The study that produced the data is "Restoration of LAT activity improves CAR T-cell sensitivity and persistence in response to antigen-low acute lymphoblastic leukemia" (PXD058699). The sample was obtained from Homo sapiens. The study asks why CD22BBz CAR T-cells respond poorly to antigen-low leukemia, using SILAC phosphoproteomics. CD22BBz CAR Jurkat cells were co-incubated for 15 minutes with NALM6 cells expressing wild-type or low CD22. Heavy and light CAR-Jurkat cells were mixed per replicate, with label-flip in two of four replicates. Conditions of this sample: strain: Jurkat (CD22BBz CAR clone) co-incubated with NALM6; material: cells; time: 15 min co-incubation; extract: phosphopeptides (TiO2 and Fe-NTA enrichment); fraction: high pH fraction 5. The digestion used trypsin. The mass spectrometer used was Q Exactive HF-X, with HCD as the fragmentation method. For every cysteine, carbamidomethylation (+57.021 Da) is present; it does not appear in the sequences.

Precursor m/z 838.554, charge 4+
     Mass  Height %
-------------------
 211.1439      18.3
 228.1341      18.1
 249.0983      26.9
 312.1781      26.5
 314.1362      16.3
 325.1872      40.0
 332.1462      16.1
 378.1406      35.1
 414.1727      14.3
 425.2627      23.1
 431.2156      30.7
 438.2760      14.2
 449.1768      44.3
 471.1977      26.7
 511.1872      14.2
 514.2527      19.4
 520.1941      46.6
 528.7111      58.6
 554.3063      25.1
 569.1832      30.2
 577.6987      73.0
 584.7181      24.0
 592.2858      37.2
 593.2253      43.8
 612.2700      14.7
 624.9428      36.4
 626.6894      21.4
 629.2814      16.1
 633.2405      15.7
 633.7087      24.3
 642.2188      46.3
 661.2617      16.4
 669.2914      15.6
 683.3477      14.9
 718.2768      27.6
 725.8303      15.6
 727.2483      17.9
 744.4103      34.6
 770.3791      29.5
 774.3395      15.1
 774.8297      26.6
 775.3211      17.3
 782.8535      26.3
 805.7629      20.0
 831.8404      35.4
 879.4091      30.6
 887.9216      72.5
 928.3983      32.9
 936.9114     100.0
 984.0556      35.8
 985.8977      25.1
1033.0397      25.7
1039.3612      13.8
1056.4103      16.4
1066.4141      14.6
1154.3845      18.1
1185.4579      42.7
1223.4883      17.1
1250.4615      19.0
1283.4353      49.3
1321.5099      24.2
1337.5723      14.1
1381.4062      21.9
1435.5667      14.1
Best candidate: GHHVT[Phospho]DS[Phospho]ENDEPLNLNAS[Phospho]DS[Phospho]ESEELHR
How sure: 0.85
Close rivals: GHHVT[Phospho]DS[Phospho]ENDEPLNLNAS[Phospho]DSES[Phospho]EELHR (0.05)
Calculated mass: 3350.1841 Da
Share of listed intensity explained: 48%
Source protein: Protein IWS1 homolog (IWS1, Q96ST2)
Position in protein: 63-89
Matched peaks for the first candidate:
ion	m/z
internal-PL	211.1439
internal-LN	228.1341
y2	312.1781
b3-H2O	314.1362
internal-PLN	325.1872
b3	332.1462
y3	425.2627
b4	431.2156
b5-H3PO4	514.2527
y4	554.3063
b10-H3PO4^2	577.6987
b10^2	626.6894
b6-H3PO4	629.2814
b11-H3PO4^2	642.2188
y11-H3PO4^2	661.2617
y5	683.3477
y12-H3PO4^2	718.2768
b6	727.2483
y6	770.3791
y13-H3PO4^2	774.8297
y14-H3PO4^2	831.8404
y16-H3PO4^2	936.9114
y16^2	985.8977
b9-H3PO4	1039.3612
y8	1066.4141
b10-H3PO4	1154.3845
y10-H3PO4	1250.4615
b11-H3PO4	1283.4353
y11-H3PO4	1321.5099
b11	1381.4062
y12-H3PO4	1435.5667